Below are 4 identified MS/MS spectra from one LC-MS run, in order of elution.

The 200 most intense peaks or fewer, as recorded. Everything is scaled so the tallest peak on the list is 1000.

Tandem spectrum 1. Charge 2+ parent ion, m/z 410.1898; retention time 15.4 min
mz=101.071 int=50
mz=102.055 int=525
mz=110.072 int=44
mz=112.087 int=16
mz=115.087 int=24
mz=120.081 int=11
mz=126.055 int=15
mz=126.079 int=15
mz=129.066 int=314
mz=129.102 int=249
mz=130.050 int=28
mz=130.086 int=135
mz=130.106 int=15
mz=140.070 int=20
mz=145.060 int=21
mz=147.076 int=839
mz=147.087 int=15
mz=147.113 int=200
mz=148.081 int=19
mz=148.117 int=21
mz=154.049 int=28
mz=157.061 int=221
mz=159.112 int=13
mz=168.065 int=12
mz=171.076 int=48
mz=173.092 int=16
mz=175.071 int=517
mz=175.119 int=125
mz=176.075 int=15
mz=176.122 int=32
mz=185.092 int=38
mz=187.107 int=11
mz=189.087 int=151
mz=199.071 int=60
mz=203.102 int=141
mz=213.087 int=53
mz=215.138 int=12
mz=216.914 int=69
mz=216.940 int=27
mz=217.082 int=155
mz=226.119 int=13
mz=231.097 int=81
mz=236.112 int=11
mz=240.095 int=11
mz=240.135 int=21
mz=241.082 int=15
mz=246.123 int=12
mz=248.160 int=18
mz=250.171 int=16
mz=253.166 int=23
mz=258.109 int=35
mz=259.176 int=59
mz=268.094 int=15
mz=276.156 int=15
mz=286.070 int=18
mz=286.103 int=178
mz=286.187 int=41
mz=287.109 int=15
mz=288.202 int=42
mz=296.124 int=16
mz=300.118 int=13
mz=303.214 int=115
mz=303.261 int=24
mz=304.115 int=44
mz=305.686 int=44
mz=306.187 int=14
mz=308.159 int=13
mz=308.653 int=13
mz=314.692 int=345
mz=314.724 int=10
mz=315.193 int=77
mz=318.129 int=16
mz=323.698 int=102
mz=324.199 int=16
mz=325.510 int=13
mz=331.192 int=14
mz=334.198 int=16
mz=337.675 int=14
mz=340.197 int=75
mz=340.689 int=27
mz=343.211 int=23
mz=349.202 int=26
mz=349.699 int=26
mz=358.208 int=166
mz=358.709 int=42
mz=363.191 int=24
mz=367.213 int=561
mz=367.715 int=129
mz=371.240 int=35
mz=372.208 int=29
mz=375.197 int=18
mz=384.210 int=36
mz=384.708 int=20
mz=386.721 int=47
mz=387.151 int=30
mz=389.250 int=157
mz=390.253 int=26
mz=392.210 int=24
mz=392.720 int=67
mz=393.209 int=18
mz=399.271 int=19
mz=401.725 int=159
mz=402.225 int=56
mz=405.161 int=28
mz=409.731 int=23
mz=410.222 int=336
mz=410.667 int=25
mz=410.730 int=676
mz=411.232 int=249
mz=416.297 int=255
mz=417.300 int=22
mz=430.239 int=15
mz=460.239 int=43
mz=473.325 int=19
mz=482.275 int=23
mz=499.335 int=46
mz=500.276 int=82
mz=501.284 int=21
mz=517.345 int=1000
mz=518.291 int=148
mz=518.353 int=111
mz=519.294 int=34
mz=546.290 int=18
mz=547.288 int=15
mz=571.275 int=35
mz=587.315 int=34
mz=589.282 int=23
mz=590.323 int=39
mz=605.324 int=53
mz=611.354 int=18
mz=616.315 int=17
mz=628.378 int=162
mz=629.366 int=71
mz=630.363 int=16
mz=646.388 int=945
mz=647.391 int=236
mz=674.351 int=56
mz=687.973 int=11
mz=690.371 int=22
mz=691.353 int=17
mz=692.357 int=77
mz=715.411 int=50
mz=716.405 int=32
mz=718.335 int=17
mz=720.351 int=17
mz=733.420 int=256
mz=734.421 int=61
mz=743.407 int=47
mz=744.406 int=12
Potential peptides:
#1 TEEPSEK (confidence 0.90)
Taxon: Homo sapiens
Fragment annotation: imm. E 102.06; y1-18 129.10; y1-17 130.09; y1-18 M+1 130.11; y1 147.11; y1 M+1 148.12; a2 203.10; b2-18 213.09; b2 231.10; y2 276.16; y3 363.19; y4 460.24; y5-18 571.28; y5 589.28

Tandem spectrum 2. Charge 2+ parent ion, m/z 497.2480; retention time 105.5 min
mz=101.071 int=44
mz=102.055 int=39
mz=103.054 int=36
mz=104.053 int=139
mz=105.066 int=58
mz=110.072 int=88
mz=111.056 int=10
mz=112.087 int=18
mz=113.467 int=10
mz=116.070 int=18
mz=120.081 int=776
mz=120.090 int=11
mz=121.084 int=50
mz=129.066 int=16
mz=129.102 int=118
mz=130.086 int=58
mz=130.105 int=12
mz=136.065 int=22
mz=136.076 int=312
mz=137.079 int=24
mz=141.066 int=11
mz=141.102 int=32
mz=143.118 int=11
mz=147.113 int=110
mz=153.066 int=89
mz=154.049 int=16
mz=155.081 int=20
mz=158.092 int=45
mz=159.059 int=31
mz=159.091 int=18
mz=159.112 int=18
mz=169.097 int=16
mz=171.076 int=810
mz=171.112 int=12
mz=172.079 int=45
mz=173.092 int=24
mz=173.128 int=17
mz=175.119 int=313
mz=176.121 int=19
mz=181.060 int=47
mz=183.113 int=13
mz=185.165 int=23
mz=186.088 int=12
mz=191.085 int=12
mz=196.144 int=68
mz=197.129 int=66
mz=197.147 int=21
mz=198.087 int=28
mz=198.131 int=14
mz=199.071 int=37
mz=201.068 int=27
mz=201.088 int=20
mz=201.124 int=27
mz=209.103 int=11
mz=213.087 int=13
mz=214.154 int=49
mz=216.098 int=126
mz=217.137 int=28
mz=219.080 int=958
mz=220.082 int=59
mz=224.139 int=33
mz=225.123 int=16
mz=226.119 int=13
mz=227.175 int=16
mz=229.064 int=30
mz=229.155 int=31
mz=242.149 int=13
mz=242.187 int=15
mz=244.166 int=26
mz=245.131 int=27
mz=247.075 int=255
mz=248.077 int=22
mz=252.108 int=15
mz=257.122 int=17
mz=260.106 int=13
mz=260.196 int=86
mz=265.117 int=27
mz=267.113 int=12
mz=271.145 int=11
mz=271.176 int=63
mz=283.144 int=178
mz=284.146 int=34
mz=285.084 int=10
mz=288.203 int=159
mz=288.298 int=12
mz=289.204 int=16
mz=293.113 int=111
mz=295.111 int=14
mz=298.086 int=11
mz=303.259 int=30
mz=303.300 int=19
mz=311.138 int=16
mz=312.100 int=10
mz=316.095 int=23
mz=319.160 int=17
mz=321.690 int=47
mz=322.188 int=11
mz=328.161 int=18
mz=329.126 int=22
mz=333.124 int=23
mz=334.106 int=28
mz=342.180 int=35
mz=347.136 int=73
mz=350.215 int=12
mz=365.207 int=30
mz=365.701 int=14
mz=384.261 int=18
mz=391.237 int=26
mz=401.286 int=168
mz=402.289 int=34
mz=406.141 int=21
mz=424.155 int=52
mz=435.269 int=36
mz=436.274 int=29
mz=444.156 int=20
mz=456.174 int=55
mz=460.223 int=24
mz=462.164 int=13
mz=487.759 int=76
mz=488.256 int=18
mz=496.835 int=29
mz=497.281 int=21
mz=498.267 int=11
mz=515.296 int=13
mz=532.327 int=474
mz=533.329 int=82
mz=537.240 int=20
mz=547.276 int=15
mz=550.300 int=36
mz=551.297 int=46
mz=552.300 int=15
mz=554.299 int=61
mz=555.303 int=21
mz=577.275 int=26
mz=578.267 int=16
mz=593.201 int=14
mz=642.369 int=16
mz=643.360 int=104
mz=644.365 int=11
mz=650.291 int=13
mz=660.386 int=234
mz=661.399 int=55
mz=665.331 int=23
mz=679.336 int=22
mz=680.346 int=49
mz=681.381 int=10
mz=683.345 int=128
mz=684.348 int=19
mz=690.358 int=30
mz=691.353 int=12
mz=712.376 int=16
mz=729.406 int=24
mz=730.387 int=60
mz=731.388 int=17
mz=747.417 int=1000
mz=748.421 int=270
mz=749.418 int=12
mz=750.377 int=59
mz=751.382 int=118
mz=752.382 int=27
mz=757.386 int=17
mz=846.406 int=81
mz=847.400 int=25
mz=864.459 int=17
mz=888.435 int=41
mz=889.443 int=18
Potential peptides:
#1 DMSQMILR (confidence 0.99)
Taxon: Homo sapiens
Fragment annotation: imm. Q 101.07; imm. M 104.05; imm. R-17 112.09; y1-17 158.09; y1 175.12; y1 M+1 176.12; internal SQ-18 198.09; internal SQ 216.10; internal MI-28 217.14; a2 219.08; a2 M+1 220.08; internal IL 227.18; b2-18 229.06; internal MI 245.13; b2 247.08; b2 M+1 248.08; internal QM 260.11; y2-17 271.18; y2 288.20; y2 M+1 289.20; b3-18 316.10; internal MSQ-18 329.13; b3 334.11; internal MSQ 347.14; y6-18^2+ 365.21; y6-17^2+ 365.70; y3-17 384.26; y3 401.29; y3 M+1 402.29; b4-18 444.16; internal SQMI 460.22; b4 462.16; y4-17 515.30; y4 532.33; y4 M+1 533.33; b5 593.20; y5-17 643.36; y5-17 M+1 644.37; y5 660.39; y6-18 729.41; y6-17 730.39; y6-17 M+1 731.39; y6 747.42; y6 M+1 748.42; y6 M+2 749.42
Apparently also in the isolation window: QLAEDFLR (2+), giving b2 242.15; y3 435.27; y4 550.30; y5 679.34; y6 750.38

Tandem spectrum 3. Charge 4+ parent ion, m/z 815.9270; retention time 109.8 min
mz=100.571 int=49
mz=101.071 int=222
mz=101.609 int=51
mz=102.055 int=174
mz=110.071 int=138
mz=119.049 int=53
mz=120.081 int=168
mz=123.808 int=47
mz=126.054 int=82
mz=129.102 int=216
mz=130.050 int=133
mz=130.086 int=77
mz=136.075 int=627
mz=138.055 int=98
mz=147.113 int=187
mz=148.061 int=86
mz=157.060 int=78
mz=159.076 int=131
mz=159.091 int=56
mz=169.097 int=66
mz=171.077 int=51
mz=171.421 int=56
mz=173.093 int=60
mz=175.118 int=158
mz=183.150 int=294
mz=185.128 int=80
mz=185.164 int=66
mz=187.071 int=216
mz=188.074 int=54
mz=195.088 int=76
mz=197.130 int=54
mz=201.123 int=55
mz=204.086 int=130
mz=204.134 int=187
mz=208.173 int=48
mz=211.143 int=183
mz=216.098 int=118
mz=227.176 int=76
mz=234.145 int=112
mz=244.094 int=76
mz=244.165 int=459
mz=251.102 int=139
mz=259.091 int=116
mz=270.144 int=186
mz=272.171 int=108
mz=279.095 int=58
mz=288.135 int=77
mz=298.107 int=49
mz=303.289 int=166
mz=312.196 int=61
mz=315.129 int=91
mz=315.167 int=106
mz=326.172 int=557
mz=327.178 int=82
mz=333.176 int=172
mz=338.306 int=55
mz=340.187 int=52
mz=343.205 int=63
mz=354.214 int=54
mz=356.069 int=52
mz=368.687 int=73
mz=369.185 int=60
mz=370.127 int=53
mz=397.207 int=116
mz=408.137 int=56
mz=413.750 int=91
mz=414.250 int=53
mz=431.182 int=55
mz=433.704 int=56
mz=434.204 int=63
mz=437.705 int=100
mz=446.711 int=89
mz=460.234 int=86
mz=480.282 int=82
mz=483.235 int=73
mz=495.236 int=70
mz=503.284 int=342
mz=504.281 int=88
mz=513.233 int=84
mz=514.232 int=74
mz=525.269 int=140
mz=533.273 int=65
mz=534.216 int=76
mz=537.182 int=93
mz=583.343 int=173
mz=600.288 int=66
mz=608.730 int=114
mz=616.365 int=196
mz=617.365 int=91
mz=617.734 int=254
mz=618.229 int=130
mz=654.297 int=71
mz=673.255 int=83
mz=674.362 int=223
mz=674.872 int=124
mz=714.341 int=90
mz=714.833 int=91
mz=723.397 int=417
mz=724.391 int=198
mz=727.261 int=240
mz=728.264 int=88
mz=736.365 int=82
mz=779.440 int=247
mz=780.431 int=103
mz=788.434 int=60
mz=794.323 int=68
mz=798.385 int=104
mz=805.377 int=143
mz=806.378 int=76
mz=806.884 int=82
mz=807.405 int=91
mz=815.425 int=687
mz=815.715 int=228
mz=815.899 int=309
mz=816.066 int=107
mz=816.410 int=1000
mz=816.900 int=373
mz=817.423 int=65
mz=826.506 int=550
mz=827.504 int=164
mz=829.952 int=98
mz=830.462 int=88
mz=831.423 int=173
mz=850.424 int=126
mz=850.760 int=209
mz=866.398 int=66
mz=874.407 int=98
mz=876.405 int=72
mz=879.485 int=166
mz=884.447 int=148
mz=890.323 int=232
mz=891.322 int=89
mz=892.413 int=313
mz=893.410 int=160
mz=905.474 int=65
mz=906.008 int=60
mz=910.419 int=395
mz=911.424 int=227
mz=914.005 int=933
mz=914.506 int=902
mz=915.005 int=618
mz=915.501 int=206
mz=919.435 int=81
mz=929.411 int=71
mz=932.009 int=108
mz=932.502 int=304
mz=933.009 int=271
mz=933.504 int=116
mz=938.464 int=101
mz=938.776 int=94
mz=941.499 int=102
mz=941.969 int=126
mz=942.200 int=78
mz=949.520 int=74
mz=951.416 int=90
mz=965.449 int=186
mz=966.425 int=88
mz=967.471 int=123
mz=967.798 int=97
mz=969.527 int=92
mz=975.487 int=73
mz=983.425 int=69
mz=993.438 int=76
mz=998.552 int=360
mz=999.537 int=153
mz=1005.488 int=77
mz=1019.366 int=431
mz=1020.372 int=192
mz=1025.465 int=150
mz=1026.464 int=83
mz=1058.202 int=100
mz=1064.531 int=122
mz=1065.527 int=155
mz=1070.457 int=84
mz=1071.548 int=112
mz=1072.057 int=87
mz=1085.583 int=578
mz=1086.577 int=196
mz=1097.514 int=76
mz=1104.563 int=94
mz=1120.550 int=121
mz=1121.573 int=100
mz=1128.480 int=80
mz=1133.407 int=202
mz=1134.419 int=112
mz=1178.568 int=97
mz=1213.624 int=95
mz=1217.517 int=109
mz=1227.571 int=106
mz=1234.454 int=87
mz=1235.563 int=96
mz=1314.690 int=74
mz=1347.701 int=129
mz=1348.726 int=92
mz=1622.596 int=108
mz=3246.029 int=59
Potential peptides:
#1 TPGPPSAQSSPIDAQPATPLPQKDPAQPLEPK (confidence 0.90)
Taxon: Homo sapiens
Fragment annotation: imm. Q 101.07; imm. E 102.06; y1-18 129.10; y1-17 130.09; y1 147.11; y2 244.17; internal PAT 270.14; internal DAQ 315.13; internal PLE 340.19; internal PIDA 397.21; y5 583.34; y12^2+ 674.36; b8 736.37; y14^2+ 779.44; b9-18 805.38; b9-18 M+1 806.38; y15^2+ 829.95; y8 879.49; b10-18 892.41; b10-18 M+1 893.41; y17-17^2+ 905.47; b10 910.42; b10 M+1 911.42; y17^2+ 914.01; y17^2+ M+1 914.51; y17^2+ M+2 915.01; y17^2+ M+3 915.50; y18-17^2+ 969.53; b12 1120.55; b13 1235.56; y12 1347.70
Apparently also in the isolation window: HGSGADSDYENTQSGDPLLGLEGK (3+), giving b2 195.09; y2 204.13; y3 333.18; y6 616.37; b8 727.26; b9 890.32; b10 1019.37; b11 1133.41; b12 1234.45

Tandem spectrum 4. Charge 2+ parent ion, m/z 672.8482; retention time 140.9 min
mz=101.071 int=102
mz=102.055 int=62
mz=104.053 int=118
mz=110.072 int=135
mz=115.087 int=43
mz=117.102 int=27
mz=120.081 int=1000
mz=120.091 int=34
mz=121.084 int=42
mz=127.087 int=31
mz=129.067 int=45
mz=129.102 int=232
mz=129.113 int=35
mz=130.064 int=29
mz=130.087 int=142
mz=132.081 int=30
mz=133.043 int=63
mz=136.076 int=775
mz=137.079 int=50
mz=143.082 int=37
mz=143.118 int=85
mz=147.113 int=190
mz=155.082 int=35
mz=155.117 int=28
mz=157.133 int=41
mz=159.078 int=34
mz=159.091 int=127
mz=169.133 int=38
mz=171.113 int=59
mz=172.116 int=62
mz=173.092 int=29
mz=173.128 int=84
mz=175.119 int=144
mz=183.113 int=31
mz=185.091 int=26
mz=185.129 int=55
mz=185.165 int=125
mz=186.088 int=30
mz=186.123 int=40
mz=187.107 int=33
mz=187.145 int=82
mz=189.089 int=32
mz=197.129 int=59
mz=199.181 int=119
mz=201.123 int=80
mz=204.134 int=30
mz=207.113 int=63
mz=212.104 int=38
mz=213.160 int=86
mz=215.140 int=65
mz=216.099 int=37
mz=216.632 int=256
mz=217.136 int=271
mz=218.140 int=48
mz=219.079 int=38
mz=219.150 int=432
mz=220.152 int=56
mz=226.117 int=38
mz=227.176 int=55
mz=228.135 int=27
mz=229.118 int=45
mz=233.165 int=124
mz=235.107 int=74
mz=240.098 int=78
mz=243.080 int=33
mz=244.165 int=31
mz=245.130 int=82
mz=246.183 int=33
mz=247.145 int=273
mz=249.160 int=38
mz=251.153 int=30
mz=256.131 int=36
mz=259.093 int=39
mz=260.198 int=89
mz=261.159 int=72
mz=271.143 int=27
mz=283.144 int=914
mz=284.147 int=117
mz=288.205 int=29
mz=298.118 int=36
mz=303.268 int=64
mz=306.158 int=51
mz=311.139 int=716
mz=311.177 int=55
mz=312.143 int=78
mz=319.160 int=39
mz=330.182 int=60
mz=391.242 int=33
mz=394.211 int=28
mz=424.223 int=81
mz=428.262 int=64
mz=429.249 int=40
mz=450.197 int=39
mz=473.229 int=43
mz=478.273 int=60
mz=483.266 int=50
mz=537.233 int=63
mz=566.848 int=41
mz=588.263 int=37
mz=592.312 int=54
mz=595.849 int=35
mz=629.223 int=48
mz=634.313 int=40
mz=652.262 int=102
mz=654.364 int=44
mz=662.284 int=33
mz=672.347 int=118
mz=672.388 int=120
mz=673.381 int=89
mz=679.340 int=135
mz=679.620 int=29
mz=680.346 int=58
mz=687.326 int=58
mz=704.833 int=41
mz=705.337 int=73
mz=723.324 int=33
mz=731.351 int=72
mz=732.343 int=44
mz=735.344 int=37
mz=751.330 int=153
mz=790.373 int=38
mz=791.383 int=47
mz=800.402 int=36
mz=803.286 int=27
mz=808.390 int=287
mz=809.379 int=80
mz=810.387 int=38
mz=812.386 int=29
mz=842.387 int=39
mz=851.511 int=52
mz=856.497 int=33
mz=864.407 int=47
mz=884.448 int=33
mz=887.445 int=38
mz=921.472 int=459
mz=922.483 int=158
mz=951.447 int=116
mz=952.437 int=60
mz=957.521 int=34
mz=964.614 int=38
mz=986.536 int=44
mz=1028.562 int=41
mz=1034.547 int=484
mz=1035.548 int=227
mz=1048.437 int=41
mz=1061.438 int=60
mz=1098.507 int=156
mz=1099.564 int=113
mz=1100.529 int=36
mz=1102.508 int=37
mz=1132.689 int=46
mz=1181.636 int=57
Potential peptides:
#1 YFILESNSMLK (confidence 0.99)
Taxon: Homo sapiens
Fragment annotation: imm. E 102.06; imm. M 104.05; imm. F 120.08; imm. F M+1 121.08; y1-18 129.10; y1-17 130.09; imm. Y 136.08; imm. Y M+1 137.08; y1 147.11; internal IL-28 199.18; internal ML-28 217.14; internal ML-28 M+1 218.14; internal SM 219.08; internal IL 227.18; internal FI-28 233.17; internal ML 245.13; y2 260.20; internal FI 261.16; a2 283.14; a2 M+1 284.15; b2 311.14; b2 M+1 312.14; y3 391.24; b3 424.22; y4 478.27; y5 592.31; y6 679.34; y6 M+1 680.35; y7-18 790.37; y7 808.39; y8 921.47; y8 M+1 922.48; y9 1034.55; y9 M+1 1035.55; y10 1181.64

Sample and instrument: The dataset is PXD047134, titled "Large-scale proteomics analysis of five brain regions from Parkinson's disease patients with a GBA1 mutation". The origin of the sample is Homo sapiens. The sample: material: brain tissue; clinical group: control. Protease: trypsin. Data were collected with HCD fragmentation on Q Exactive HF.